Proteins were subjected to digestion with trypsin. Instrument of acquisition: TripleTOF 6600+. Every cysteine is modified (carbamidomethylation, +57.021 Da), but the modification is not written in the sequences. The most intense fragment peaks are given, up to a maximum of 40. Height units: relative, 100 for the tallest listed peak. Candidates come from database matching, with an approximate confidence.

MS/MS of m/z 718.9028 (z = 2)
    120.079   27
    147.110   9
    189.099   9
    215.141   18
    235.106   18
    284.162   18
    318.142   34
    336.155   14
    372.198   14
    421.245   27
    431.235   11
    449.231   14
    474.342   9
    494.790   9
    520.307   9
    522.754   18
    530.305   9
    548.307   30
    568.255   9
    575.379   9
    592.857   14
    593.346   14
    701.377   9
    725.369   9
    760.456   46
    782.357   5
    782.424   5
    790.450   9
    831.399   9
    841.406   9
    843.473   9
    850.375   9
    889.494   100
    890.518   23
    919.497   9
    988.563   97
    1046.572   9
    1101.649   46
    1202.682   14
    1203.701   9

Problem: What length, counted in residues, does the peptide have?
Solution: A total of 13 residues.

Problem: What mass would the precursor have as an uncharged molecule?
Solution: The expression (m/z − 1.00728) × 2 evaluates to 1435.791 Da.

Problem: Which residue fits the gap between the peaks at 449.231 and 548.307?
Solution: Observed 99.076, residue mass 99.068, matched to valine (V).

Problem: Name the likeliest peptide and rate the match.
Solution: FSTLVENATTLIK
Conf.: confident, 99%
Alternative assignments: none

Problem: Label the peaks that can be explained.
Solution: y(1) (147.11), y(5) (575.38), y(7) (760.46), y(8) (889.49), y(9) (988.56), y(9) 2+ (494.79), y(10) (1101.65), y(11) (1202.68), b(2) (235.11), b(3) (336.16), b(4) (449.23), b(5) (548.31), y(11)-H2O 2+ (592.86), y(11)-NH3 2+ (593.35), b(3)-H2O (318.14), b(4)-H2O (431.24), b(5)-H2O (530.31), a(4) (421.25), a(5) (520.31), imm F (120.08)

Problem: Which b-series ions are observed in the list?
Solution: b2, b3, b4 and b5.

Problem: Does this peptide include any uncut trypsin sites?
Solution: Zero.

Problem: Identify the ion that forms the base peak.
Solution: m/z 889.494 represents y(8), namely the last 8 residues (ENATTLIK), charge 1+.

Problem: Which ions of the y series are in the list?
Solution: y1, y5, y7, y8, y9, y10 and y11.